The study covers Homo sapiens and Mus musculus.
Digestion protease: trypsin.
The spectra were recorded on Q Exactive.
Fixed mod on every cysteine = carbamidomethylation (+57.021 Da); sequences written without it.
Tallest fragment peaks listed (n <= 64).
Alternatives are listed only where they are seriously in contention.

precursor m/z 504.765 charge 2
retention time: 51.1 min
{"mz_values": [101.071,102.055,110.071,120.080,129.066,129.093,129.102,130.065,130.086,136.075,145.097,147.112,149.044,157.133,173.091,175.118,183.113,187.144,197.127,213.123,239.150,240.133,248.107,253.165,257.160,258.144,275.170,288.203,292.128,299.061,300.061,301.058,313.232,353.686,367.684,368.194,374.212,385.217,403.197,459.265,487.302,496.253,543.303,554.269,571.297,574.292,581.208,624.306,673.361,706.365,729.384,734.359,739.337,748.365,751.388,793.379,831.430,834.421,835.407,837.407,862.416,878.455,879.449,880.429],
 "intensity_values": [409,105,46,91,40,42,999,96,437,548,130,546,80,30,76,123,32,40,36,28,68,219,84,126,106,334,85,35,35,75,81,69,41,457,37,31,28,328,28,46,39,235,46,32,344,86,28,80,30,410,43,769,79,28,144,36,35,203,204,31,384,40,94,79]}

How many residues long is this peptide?
It has 7 residues.

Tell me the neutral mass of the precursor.
Neutral mass = 2 × (m/z − 1.00728) = 1007.515 Da.

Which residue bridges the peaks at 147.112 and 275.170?
Gap of 128.058 observed, consistent with residue mass 128.059 for glutamine (Q).

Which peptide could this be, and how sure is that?
IRDWYQK, very high, 99%

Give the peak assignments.
101.071,imm. Q
129.102,y1-H2O
130.086,y1-NH3
136.075,imm. Y
147.112,y1
253.165,b2-NH3
257.160,y2-H2O
258.144,y2-NH3
275.170,y2
292.128,internal YQ
367.684,b5^2+
368.194,b3-NH3
385.217,b3
496.253,prec-NH3^2+
543.303,a4
554.269,b4-NH3
571.297,b4
624.306,y4
706.365,a5
734.359,b5
739.337,y5
834.421,a6
862.416,b6

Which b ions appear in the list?
b3, b4, b5 and b6.

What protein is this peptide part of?
Keratin, type I cytoskeletal 19 (KRT19, P08727, Homo sapiens), residues 112 to 118 (not unique: other genes encoding it, 3).

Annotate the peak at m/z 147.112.
That peak, m/z 147.112, is y1: the last residue (K), charge 1+.